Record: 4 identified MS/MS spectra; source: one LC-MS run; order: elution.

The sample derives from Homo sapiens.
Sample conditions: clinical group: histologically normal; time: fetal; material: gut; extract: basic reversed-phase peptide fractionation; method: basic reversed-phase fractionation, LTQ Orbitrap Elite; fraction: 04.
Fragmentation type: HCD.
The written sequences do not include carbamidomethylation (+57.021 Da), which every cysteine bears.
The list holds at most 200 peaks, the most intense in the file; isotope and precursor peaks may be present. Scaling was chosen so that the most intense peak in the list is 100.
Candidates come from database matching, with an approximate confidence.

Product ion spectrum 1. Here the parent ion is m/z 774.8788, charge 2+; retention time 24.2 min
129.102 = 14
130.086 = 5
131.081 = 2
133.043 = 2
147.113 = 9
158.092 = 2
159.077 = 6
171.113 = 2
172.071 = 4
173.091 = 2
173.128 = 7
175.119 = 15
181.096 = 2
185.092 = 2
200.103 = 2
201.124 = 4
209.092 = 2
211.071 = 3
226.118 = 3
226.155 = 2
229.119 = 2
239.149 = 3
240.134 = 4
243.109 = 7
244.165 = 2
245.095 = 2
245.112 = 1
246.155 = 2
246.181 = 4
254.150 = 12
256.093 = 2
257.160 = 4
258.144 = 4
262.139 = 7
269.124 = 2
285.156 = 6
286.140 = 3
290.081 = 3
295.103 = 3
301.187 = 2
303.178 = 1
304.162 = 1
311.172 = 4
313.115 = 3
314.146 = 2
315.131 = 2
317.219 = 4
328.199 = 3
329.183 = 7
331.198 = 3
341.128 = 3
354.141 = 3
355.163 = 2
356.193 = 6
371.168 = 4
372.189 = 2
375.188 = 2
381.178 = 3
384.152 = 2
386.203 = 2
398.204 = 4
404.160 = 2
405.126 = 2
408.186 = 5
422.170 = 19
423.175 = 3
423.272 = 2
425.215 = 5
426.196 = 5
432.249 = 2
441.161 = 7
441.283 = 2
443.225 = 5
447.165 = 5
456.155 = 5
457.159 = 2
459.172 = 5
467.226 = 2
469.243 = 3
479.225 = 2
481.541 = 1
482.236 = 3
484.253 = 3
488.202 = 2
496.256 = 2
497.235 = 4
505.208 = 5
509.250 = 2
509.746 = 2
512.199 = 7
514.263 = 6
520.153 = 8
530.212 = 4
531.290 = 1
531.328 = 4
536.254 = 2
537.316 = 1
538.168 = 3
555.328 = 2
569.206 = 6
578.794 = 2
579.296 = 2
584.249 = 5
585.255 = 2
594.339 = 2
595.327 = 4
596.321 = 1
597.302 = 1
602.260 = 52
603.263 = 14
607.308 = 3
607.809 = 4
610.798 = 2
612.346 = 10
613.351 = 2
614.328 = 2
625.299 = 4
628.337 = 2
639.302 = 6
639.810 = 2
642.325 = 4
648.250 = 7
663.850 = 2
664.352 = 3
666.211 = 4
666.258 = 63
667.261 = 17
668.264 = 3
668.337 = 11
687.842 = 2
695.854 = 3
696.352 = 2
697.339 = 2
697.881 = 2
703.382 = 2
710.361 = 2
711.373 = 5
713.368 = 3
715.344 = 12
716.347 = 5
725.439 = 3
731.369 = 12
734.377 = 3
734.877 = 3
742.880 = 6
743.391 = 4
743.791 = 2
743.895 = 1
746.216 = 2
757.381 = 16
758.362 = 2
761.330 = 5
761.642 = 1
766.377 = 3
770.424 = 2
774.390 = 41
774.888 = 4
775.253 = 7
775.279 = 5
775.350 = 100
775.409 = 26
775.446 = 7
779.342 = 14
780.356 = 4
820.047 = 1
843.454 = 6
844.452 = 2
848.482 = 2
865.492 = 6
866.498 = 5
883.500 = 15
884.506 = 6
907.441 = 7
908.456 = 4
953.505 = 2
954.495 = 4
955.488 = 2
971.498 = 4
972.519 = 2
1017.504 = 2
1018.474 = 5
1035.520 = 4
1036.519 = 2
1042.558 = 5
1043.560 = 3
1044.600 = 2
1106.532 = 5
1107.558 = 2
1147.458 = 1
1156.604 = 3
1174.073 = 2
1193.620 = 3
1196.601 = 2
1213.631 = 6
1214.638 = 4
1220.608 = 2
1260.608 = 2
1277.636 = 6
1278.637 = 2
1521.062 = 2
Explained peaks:
y1 +K	147.113
y2 +D	262.139
y3 +C	422.170
y4 +M(+15.99)	569.206
y5 +P	666.258
y6 +L	779.342
y7 +K	907.441
y9 +AQ	1106.532
y11^2 +GN	639.302
b2 +AS	159.077
b4 +IG	329.183
b5 +N	443.225
b6 +A	514.263
b7 +Q	642.325
b9 +KL	883.500
y1-H2O	129.102
y1-NH3	130.086
y2-NH3	245.112
y3-H2O	404.160
y4-CH4SO	505.208
y5-CH4SO	602.260
y5-H2O	648.250
y6-CH4SO	715.344
y6-H2O	761.330
y8-CH4SO	971.498
y8-NH3	1018.474
y8-H2O^2	509.250
b3-H2O	254.150
b4-H2O	311.172
b5-H2O	425.215
b5-NH3	426.196
b6-H2O	496.256
b6-NH3	497.235
b7-NH3	625.299
b9-H2O	865.492
a2	131.081
a3	244.165
a4	301.187
a7	614.328
p-CH4SO^2	742.880
internal-SIG-H2O	240.134
internal-GNA	243.109
internal-SIG	258.144
internal-IGN	285.156
internal-NAQ	314.146
internal-AQK	328.199
internal-IGNA	356.193
internal-GNAQ	371.168
internal-SIGN	372.189
internal-PM(+15.99)C	405.126
internal-AQKL	441.283
internal-PM(+15.99)CD	520.153
imm(C(cam))	133.043
y3 M+1	423.175
y5-CH4SO M+1	603.263
y11^2 M+1	639.810
y5 M+1	667.261
y5 M+2	668.264
y6-CH4SO M+1	716.347
b9-H2O M+1	866.498
b9 M+1	884.506
Rank 1: ASIGNAQKLPM(+15.99)CDK
ID confidence: 99%

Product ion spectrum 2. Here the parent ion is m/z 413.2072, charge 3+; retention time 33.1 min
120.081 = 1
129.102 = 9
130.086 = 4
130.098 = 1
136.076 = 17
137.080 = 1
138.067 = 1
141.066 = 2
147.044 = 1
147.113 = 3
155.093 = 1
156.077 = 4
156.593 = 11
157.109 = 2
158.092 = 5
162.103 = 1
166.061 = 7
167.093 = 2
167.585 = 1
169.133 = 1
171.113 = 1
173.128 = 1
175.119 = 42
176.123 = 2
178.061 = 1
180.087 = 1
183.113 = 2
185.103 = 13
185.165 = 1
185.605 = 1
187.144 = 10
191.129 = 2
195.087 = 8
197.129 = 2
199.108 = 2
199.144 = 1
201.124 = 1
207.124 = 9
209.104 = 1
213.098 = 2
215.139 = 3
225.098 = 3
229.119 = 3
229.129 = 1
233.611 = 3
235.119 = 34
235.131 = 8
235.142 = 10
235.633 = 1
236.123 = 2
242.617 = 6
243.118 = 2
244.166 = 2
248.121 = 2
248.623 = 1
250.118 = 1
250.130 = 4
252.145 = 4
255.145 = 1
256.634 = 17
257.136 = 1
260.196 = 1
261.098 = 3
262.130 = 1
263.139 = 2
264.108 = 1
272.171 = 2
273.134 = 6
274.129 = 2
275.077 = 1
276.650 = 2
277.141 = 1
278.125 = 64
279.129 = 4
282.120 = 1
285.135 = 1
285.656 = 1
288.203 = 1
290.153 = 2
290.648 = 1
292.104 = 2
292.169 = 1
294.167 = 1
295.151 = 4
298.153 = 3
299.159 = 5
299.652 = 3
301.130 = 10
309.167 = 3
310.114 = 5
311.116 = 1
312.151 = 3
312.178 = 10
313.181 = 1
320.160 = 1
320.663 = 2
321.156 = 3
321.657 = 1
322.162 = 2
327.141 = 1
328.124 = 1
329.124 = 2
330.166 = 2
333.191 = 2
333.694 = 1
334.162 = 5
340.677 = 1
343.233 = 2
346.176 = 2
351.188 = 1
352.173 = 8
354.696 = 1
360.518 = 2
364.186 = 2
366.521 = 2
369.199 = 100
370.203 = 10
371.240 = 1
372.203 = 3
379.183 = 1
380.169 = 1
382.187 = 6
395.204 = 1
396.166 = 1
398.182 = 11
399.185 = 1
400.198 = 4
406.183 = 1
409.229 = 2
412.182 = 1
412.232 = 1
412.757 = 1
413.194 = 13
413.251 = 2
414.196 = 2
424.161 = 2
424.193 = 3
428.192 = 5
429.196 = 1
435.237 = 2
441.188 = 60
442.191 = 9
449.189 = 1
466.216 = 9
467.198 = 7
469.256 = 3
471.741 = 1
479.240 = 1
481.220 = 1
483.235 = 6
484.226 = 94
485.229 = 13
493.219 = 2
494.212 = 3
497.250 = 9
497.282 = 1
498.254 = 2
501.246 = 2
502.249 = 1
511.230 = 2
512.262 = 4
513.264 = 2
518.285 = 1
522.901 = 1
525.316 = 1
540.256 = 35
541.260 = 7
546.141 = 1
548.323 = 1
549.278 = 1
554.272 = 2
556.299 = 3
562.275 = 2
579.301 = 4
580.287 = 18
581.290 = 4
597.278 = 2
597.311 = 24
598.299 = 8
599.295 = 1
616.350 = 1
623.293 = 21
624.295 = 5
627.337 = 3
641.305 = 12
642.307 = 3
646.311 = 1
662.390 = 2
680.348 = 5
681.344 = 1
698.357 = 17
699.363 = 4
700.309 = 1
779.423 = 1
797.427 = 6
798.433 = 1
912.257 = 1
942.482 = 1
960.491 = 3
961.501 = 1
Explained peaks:
y1 +R	175.119
y2 +H	312.178
y2^2	156.593
y3 +G	369.199
y3^2	185.103
y4 +D	484.226
y4^2	242.617
y5 +L	597.311
y5^2	299.159
y6 +T	698.357
y7 +V	797.427
y8 +Y	960.491
y9^2 +H	549.278
y9^3	366.521
b1 +(+43.01)-P	141.066
b2 +H	278.125
b3 +Y	441.188
b4 +V	540.256
b5 +T	641.305
b5^2	321.156
y1-H2O	157.109
y1-NH3	158.092
y2-H2O	294.167
y2-NH3	295.151
y3-H2O	351.188
y3-NH3	352.173
y4-H2O	466.216
y4-NH3	467.198
y4-H2O^2	233.611
y5-H2O	579.301
y5-NH3	580.287
y5-H2O^2	290.153
y5-NH3^2	290.648
y6-H2O	680.348
y6-H2O^2	340.677
y7-H2O	779.423
y8-H2O	942.482
y8-H2O^2	471.741
b5-H2O	623.293
b5-H2O^2	312.151
a2	250.130
a4	512.262
internal-GH-CO	167.093
internal-VT-CO	173.128
internal-VT-H2O	183.113
internal-TL-CO	187.144
internal-GH	195.087
internal-TL-H2O	197.129
internal-VT	201.124
internal-TL	215.139
internal-LD	229.119
internal-YV-CO	235.142
internal-YV	263.139
internal-HY-CO	273.134
internal-HY	301.130
internal-DGH	310.114
internal-TLD	330.166
internal-YVT-H2O	346.176
internal-YVT	364.186
internal-HYV	400.198
internal-HYVT	501.246
imm(Y)	136.076
imm(Y) M+1	137.080
y1 M+1	176.123
y3^2 M+1	185.605
y4^2 M+1	243.118
b2 M+1	279.129
internal-DGH M+1	311.116
y2 M+1	313.181
b5^2 M+1	321.657
y3 M+1	370.203
b3 M+1	442.191
y4 M+1	485.229
internal-HYVT M+1	502.249
a4 M+1	513.264
b4 M+1	541.260
y5-NH3 M+1	581.290
b5-H2O M+1	624.295
b5 M+1	642.307
y6 M+1	699.363
y7 M+1	798.433
y8 M+1	961.501
Rank 1: (+43.01)-PHYVTLDGHR
ID confidence: 99%

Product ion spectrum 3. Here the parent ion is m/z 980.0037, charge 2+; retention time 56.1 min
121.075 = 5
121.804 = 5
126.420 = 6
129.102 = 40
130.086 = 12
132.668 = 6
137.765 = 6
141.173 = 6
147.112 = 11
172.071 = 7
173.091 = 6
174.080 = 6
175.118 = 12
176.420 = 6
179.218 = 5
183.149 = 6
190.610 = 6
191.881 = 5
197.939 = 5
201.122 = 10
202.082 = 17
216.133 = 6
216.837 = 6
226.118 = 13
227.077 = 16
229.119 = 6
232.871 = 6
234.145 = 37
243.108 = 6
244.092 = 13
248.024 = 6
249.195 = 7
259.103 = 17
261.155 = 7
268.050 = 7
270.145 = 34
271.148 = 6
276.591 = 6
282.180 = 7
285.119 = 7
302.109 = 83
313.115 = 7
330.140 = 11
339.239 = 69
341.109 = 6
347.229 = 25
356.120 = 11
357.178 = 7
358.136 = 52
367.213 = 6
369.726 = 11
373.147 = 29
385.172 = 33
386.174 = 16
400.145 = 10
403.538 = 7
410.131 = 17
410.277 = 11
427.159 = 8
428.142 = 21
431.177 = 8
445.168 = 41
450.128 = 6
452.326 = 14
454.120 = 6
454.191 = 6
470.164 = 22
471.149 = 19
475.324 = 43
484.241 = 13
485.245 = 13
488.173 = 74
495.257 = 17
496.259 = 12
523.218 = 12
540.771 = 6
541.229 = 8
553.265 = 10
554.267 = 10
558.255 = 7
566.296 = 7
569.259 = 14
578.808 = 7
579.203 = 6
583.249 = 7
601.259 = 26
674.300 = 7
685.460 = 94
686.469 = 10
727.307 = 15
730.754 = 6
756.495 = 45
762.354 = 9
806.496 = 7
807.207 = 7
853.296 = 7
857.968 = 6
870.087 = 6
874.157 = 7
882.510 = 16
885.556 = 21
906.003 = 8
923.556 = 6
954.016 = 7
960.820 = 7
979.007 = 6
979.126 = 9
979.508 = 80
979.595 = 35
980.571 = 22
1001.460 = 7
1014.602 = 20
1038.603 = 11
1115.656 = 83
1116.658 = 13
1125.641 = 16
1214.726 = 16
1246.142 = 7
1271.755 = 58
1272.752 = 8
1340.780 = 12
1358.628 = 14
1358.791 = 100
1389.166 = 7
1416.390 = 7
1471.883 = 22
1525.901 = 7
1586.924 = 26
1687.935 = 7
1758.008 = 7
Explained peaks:
y1 +K	147.112
y2 +S	234.145
y3 +L	347.229
y4 +K	475.324
y6 +PL	685.460
y7 +A	756.495
y17^2	857.968
b3 +(+43.01)-SNG	302.109
b4 +A	373.147
b5 +D	488.173
b6 +L	601.259
y1-H2O	129.102
y1-NH3	130.086
y2-H2O	216.133
b2-H2O	227.077
b4-NH3	356.120
b5-H2O	470.164
b5-NH3	471.149
b6-H2O	583.249
b8-H2O	727.307
internal-NGA	243.108
internal-GAD	244.092
internal-APL	282.180
internal-PLK	339.239
internal-GADL	357.178
internal-NGAD	358.136
internal-APLK	410.277
internal-TEEA	431.177
internal-PLKL	452.326
y6 M+1	686.469
Rank 1: (+43.01)-SNGADLSGVTEEAPLKLSK
ID confidence: 99%

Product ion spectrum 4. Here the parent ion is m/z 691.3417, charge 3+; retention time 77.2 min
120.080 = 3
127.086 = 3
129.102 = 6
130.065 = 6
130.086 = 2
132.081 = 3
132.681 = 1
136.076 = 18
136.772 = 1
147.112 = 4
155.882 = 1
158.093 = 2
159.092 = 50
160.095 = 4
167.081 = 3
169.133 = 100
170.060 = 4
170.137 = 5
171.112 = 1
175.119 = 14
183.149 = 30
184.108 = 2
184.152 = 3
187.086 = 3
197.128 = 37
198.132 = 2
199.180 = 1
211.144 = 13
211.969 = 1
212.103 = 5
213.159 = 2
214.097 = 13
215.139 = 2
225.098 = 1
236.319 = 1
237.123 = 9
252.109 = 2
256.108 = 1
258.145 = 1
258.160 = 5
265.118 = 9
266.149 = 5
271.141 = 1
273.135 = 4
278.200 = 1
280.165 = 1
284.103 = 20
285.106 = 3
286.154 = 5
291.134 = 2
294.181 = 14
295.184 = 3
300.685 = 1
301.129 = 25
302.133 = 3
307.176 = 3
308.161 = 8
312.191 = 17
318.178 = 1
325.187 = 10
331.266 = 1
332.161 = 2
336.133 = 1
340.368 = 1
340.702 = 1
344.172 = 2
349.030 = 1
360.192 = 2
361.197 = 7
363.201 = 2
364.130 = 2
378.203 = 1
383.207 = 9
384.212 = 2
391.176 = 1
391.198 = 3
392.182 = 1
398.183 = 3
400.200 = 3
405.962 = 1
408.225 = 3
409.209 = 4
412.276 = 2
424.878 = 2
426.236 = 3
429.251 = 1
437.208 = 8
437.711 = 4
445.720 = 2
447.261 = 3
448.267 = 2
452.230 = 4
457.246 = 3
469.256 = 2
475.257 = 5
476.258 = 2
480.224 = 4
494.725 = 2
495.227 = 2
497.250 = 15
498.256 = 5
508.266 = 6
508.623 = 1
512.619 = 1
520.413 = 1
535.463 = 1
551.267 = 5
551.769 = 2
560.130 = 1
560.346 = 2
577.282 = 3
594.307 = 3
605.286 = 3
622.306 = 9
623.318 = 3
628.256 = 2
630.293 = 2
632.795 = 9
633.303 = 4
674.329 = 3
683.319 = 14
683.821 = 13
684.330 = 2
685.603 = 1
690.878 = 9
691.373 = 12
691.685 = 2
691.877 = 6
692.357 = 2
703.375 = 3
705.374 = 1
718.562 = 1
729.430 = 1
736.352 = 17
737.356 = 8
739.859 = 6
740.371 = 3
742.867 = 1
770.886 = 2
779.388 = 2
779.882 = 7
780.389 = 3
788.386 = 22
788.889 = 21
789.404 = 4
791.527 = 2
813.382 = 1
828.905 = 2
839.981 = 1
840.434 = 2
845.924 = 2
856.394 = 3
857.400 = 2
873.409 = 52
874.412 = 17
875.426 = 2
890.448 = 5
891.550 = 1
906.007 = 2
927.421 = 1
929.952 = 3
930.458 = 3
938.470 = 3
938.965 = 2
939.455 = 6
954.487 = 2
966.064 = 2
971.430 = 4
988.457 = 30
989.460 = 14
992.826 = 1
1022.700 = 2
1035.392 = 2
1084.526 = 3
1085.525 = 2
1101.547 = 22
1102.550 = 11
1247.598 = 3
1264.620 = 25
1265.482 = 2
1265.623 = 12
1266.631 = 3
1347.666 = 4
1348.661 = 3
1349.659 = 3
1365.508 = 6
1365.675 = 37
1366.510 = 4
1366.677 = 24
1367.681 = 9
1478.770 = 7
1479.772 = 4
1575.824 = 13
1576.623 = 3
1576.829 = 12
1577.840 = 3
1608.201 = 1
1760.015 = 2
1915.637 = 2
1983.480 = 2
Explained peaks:
y1 +R	175.119
y2 +W	361.197
y3 +F	508.266
y4 +N	622.306
y5 +N	736.352
y6 +H	873.409
y6^2	437.208
y7^2 +D	494.725
y8^2 +L	551.267
y9^2 +Y	632.795
y10^2 +T	683.319
y11^2 +I	739.859
y12^2 +P	788.386
b2 +PV	197.128
b3 +W	383.207
b4 +N	497.250
b5 +P	594.307
y1-NH3	158.093
y2-NH3	344.172
y4-NH3	605.286
y12-H2O^2	779.388
y12-NH3^2	779.882
b4-NH3	480.224
a2	169.133
a4	469.256
internal-PI-CO	183.149
internal-NP-CO	184.108
internal-PI	211.144
internal-NP	212.103
internal-IT	215.139
internal-TY-CO	237.123
internal-HN	252.109
internal-VW-CO	258.160
internal-TY	265.118
internal-WN-CO	273.135
internal-VW	286.154
internal-PIT-H2O	294.181
internal-WN	301.129
internal-PIT	312.191
internal-NPI	325.187
internal-ITY-H2O	360.192
internal-ITY	378.203
internal-YLD	392.182
internal-WNP	398.183
internal-VWN	400.200
internal-NPIT	426.236
internal-PITY	475.257
imm(F)	120.080
imm(Y)	136.076
imm(W)	159.092
imm(W) M+1	160.095
a2 M+1	170.137
internal-PI-CO M+1	184.152
b2 M+1	198.132
internal-PIT-H2O M+1	295.184
internal-WN M+1	302.133
b3 M+1	384.212
y6^2 M+1	437.711
internal-PITY M+1	476.258
y7^2 M+1	495.227
b4 M+1	498.256
y8^2 M+1	551.769
y10^2 M+1	683.821
y5 M+1	737.356
y12-NH3^2 M+1	780.389
y12^2 M+1	788.889
y6 M+1	874.412
Rank 1: PVWNPITYLDHNNFWR
ID confidence: 99%